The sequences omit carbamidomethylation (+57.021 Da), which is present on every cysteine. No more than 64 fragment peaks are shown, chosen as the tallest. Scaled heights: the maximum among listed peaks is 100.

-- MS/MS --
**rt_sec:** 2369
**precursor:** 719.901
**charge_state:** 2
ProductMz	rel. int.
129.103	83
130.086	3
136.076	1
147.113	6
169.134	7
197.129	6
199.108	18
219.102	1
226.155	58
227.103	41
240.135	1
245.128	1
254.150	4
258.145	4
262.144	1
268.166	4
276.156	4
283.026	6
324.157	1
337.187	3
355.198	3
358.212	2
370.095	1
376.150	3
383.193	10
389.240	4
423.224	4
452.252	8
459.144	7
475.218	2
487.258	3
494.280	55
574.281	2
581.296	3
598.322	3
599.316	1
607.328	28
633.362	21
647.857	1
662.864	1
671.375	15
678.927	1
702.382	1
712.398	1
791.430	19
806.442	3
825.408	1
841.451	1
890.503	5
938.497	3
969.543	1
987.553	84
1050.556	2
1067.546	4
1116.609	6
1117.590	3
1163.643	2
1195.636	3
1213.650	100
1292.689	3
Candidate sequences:
* PKPEPVASPFLEK (99%)
Modifications: none; Calculated monoisotopic mass: 1437.7868 Da; Intensity explained: 91%; Protein's organism: Homo sapiens
Peak annotations:
y1-H2O: 129.103
y1-NH3: 130.086
y1: 147.113
PV-CO internal: 169.134
PV internal: 197.129
PE-CO internal: 199.108
b2: 226.155
PE internal: 227.103
PF internal: 245.128
y2-H2O: 258.145
PVA internal: 268.166
y2: 276.156
PEP internal: 324.157
KPE-H2O internal: 337.187
KPE internal: 355.198
PFL internal: 358.212
y3: 389.240
PEPV internal: 423.224
b4: 452.252
PFLE internal: 487.258
y9++: 494.280
PEPVAS internal: 581.296
y11-H2O++: 598.322
PVASPF internal: 599.316
y11++: 607.328
y5: 633.362
y12-NH3++: 662.864
y12++: 671.375
b7-NH3: 702.382
y7: 791.430
b8: 806.442
y8: 890.503
y9-H2O: 969.543
y9: 987.553
b10: 1050.556
b11: 1163.643
y11-H2O: 1195.636
y11: 1213.650
b12: 1292.689

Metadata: The specimen is from Homo sapiens. Proteolysis was carried out with trypsin. The technique used to fragment the peptides was HCD.